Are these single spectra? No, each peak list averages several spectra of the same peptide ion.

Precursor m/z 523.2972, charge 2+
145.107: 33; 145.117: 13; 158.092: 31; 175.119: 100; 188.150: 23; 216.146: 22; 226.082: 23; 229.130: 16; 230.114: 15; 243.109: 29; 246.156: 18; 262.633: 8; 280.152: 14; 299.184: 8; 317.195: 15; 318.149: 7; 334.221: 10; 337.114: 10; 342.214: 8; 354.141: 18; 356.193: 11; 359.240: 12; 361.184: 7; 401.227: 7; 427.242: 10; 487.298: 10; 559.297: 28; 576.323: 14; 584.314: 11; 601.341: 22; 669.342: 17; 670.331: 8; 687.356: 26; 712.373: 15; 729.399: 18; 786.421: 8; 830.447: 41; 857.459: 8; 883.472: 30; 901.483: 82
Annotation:
- 175.12: y1
- 246.16: y2
- 359.24: y3
- 487.30: y4
- 601.34: y5
- 729.40: y6
- 830.45: y7
- 216.15: b1
- 317.20: b2
- 559.30: b4
- 687.36: b5
- 158.09: y1-NH3
- 229.13: y2-NH3
- 342.21: y3-NH3
- 584.31: y5-NH3
- 712.37: y6-NH3
- 299.18: b2-H2O
- 427.24: b3-H2O
- 669.34: b5-H2O
- 670.33: b5-NH3
- 188.15: a1
- 230.11: internal TQ
- 243.11: internal QN
- 356.19: internal NQL
- 145.11: tag ion
Assignment: (+144.10)-ATQNQLAR
Reliability: 99%
Molecular formula: C40[13C]3H76N15[15N]O14
Calculated mass: 1044.5798 Da
Matched intensity: 68%
Backbone bonds with an ion: 7 of 7
Protein: ATP synthase subunit alpha, chloroplastic (atpA, P56757)
Protein's organism: Arabidopsis thaliana

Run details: The sample derives from Arabidopsis thaliana. Which fragmentation method? HCD.